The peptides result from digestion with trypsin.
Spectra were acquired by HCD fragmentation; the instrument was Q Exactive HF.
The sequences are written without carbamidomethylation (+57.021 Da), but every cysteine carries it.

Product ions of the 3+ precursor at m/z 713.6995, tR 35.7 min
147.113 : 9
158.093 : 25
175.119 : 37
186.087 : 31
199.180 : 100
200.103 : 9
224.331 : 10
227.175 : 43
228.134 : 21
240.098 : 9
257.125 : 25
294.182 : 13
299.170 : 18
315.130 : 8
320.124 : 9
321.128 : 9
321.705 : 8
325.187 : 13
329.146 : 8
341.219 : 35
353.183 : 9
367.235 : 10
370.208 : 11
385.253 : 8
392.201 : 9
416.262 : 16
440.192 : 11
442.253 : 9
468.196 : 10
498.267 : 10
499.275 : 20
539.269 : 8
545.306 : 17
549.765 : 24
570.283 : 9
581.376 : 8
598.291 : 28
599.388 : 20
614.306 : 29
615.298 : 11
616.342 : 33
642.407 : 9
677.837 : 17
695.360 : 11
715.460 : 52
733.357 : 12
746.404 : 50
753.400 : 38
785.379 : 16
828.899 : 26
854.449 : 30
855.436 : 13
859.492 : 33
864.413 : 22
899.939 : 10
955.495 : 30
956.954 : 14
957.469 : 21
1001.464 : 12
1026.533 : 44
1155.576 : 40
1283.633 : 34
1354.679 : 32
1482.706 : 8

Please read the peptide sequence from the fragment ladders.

The neutral mass of the precursor (m/z 713.6995, 3+) is 2138.077 Da.

y series, read from the C-terminus, beginning at water plus a proton (19.018):
y1 175.119: +156.101 = R
y3 416.262: +241.143 = possibly L/I + Q
y4 545.306: +129.044 = E
y5 616.342: +71.036 = A
y6 753.400: +137.058 = H
y7 854.449: +101.049 = T
y8 955.495: +101.046 = T
y9 1026.533: +71.038 = A
y10 1155.576: +129.043 = E
y11 1283.633: +128.057 = Q
y12 1354.679: +71.046 = A
The last y ion falls 784.40 short of MH+, which corresponds to a gap of unknown composition

The b series is read from the N-terminus and starts from a proton (1.007):
b2 227.175: +226.168 = a mass that would fit L/I + L/I
b3 341.219: +114.044 = N

Between the cleavages of b 341.219 and y 1354.679, by the precursor mass: 444.19 = a gap of unknown composition

Result: [gap 226.168]N[gap 444.19]AQEATTHAE[gap 241.143]R, incomplete where a mass is shown.

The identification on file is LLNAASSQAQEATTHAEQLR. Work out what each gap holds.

226.168: LL, 226.168 by calculation
444.19: AASSQ, 444.197 by calculation
241.143: QL, 241.143 by calculation
Peptide mass: 2138.072 Da (calculated).

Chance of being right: 99%
Explained peaks:
y1-NH3	158.093
y1	175.119
internal NA	186.087
a2	199.180
internal QA	200.103
b2	227.175
internal LN	228.134
internal NAA	257.125
internal LNA	299.170
internal AQE	329.146
b3	341.219
internal LNAA	370.208
y3	416.262
y4	545.306
y5	616.342
y12++	677.837
y13-NH3++	733.357
y6	753.400
y14++	785.379
y15++	828.899
y7	854.449
y16++	864.413
y17++	899.939
y8	955.495
y18++	956.954
y9	1026.533
y10	1155.576
y11	1283.633
y12	1354.679